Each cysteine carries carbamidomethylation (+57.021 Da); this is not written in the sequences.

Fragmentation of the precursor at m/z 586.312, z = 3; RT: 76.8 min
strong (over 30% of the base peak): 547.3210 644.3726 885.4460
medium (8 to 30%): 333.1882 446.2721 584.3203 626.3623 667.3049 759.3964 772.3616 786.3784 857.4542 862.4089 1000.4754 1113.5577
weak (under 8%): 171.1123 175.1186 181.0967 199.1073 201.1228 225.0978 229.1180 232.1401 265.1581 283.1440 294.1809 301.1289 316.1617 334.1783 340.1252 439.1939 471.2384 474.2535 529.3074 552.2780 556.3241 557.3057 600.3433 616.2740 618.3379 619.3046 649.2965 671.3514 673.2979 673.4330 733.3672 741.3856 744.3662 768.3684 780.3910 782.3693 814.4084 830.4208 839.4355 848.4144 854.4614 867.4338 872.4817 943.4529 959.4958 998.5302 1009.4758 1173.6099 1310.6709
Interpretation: LGYIHSDVLDPTLTGR (prob. 0.99)
Formula: C78H125N21O25 | Share of listed intensity explained: 76% | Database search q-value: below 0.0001 | Source protein: Methanethiol oxidase (g.33639, A0A1B6H0Q8) | Observed mass: 1755.914 Da | Residues whose order the peaks leave open: L1-G2
Fragment annotation:
- 175.1186: y(1) +R
- 232.1401: y(2) +G
- 333.1882: y(3) +T
- 446.2721: y(4) +L
- 547.3210: y(5) +T
- 644.3726: y(6) +P
- 759.3964: y(7) +D
- 872.4817: y(8) +L
- 1173.6099: y(11) +SDV
- 1310.6709: y(12) +H
- 171.1123: b(2) +LG
- 334.1783: b(3) +Y
- 584.3203: b(5) +IH
- 671.3514: b(6) +S
- 786.3784: b(7) +D
- 885.4460: b(8) +V
- 998.5302: b(9) +L
- 1113.5577: b(10) +D
- 529.3074: y(5)-H2O
- 265.1581: y(5)-H2O 2+
- 626.3623: y(6)-H2O
- 741.3856: y(7)-H2O
- 316.1617: b(3)-H2O
- 768.3684: b(7)-H2O
- 867.4338: b(8)-H2O
- 556.3241: a(5)
- 857.4542: a(8)
- 181.0967: int. PT-H2O
- 199.1073: int. PT
- 201.1228: int. LD-CO
- 225.0978: int. HS
- 229.1180: int. LD
- 340.1252: int. HSD
- 439.1939: int. HSDV
- 471.2384: int. GYIH
Probably co-isolated: YFEDLCLGR (2+, m/z 586.77): y(5) 618.3379, y(6) 733.3672, y(7) 862.4089, y(8) 1009.4758

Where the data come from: Experimental condition: organism: Cuerna striata; material: spermatostyles (pooled from several males); extract: SDS-PAGE gel slice, in-gel tryptic digest; fraction: gel slice 3. Proteins were digested with trypsin. Instrument for these spectra: Orbitrap Fusion Lumos.